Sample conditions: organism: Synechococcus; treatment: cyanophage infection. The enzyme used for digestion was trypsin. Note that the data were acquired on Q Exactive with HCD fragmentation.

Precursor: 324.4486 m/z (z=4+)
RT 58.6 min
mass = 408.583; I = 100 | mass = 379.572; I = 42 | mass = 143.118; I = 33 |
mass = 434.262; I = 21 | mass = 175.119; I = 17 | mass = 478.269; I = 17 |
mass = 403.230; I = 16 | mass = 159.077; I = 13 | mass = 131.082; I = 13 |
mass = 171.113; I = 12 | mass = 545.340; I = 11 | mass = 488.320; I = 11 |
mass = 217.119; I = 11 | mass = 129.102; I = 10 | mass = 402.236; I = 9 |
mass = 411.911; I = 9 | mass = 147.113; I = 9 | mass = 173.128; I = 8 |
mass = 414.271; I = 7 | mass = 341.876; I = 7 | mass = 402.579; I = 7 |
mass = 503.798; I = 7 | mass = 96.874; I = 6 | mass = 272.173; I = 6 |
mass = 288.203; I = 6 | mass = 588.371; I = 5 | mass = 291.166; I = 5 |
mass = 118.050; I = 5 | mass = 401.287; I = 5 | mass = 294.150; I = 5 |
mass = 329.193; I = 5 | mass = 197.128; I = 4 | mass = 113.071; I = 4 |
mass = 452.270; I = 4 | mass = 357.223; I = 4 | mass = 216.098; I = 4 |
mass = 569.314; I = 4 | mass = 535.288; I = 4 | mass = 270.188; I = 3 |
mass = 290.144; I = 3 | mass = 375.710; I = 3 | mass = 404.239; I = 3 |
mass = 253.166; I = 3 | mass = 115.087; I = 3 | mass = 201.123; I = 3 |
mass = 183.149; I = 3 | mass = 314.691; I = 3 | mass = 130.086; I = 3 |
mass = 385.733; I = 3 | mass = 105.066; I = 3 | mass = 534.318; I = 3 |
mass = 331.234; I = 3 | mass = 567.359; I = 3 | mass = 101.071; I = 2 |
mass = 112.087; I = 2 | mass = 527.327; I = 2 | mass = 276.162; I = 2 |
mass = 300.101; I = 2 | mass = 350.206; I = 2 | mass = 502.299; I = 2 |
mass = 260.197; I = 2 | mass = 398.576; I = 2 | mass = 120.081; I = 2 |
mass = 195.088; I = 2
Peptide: ASLRPIAGTRPR
Posterior probability: 0.98
Also possible: n/a
Chemical formula: C55H99N21O15
Monoisotopic mass: 1293.7630 Da
Mass error: +1.8 ppm
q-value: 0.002
Precursor neutral mass: 1293.765 Da
Residues the ladder does not order: L3-P5, A7-T9
Peaks accounted for:
mass = 408.583; I = 100; label = y11+++ | mass = 379.572; I = 42; label = y10+++ | mass = 143.118; I = 33; label = ? |
mass = 434.262; I = 21; label = b9++ | mass = 175.119; I = 17; label = y1 | mass = 478.269; I = 17; label = ? |
mass = 403.230; I = 16; label = ? | mass = 159.077; I = 13; label = b2 | mass = 131.082; I = 13; label = a2 |
mass = 171.113; I = 12; label = ? | mass = 545.340; I = 11; label = ? | mass = 488.320; I = 11; label = ? |
mass = 217.119; I = 11; label = ? | mass = 129.102; I = 10; label = ? | mass = 402.236; I = 9; label = ? |
mass = 411.911; I = 9; label = ? | mass = 147.113; I = 9; label = ? | mass = 173.128; I = 8; label = int SL-CO |
mass = 414.271; I = 7; label = ? | mass = 341.876; I = 7; label = b10+++ | mass = 402.579; I = 7; label = ? |
mass = 503.798; I = 7; label = b10-NH3++ | mass = 96.874; I = 6; label = ? | mass = 272.173; I = 6; label = y2 |
mass = 288.203; I = 6; label = ? | mass = 588.371; I = 5; label = ? | mass = 291.166; I = 5; label = ? |
mass = 118.050; I = 5; label = ? | mass = 401.287; I = 5; label = ? | mass = 294.150; I = 5; label = ? |
mass = 329.193; I = 5; label = y6++ | mass = 197.128; I = 4; label = ? | mass = 113.071; I = 4; label = ? |
mass = 452.270; I = 4; label = ? | mass = 357.223; I = 4; label = int SLR | mass = 216.098; I = 4; label = ? |
mass = 569.314; I = 4; label = y5-NH3 | mass = 535.288; I = 4; label = ? | mass = 270.188; I = 3; label = ? |
mass = 290.144; I = 3; label = ? | mass = 375.710; I = 3; label = ? | mass = 404.239; I = 3; label = ? |
mass = 253.166; I = 3; label = ? | mass = 115.087; I = 3; label = ? | mass = 201.123; I = 3; label = int SL |
mass = 183.149; I = 3; label = ? | mass = 314.691; I = 3; label = ? | mass = 130.086; I = 3; label = ? |
mass = 385.733; I = 3; label = y7++ | mass = 105.066; I = 3; label = ? | mass = 534.318; I = 3; label = ? |
mass = 331.234; I = 3; label = ? | mass = 567.359; I = 3; label = ? | mass = 101.071; I = 2; label = ? |
mass = 112.087; I = 2; label = R-NH3 immonium | mass = 527.327; I = 2; label = ? | mass = 276.162; I = 2; label = ? |
mass = 300.101; I = 2; label = ? | mass = 350.206; I = 2; label = ? | mass = 502.299; I = 2; label = ? |
mass = 260.197; I = 2; label = ? | mass = 398.576; I = 2; label = ? | mass = 120.081; I = 2; label = ? |
mass = 195.088; I = 2; label = ?